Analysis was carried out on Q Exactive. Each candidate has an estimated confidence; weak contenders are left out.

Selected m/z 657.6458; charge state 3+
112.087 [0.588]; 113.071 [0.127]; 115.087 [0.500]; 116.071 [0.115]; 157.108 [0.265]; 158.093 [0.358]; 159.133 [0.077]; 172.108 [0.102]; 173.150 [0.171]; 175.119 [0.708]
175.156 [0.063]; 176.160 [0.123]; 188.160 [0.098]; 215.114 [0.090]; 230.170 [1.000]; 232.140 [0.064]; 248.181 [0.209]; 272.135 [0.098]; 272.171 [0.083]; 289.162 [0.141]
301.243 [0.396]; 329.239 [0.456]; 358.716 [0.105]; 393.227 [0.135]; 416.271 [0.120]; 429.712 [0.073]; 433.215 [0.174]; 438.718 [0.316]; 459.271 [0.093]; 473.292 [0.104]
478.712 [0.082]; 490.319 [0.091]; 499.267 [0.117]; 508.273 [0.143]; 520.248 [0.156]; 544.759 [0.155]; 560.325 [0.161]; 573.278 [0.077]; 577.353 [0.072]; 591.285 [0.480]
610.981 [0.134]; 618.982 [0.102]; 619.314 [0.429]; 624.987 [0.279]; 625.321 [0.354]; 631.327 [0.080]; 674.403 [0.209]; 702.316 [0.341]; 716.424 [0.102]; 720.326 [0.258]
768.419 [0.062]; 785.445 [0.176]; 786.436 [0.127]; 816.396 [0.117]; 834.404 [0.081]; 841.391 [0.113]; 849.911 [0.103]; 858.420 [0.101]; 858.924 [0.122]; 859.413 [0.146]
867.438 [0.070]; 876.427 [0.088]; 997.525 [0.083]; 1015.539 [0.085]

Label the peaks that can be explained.
y1 (175.119); y2 (232.140); y3 (289.162); y5 (433.215); y6 (520.248); y7 (591.285); y8 (720.326); y9 (876.427); y9^2 (438.718); y11^2 (544.759); b1 (329.239); b2 (416.271); b3 (473.292); b4 (560.325); b5 (716.424); b5^2 (358.716); y1-H2O (157.108); y1-NH3 (158.093); y2-NH3 (215.114); y3-NH3 (272.135); y7-H2O (573.278); y8-H2O (702.316); y9-H2O (858.420); y9-H2O^2 (429.712); b6-H3PO4 (785.445); b6-H3PO4^2 (393.227); b8-H3PO4 (997.525); b8-H3PO4^2 (499.267); a1 (301.243); precursor-H3PO4^3 (624.987); imm. R-NH3 (112.087); tag ion (230.170); precursor-H3PO4^3 M+1 (625.321); b6-H3PO4 M+1 (786.436)

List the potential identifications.
1. (tmt)-VSGSRS(ph)PDREASGSGGR (99%)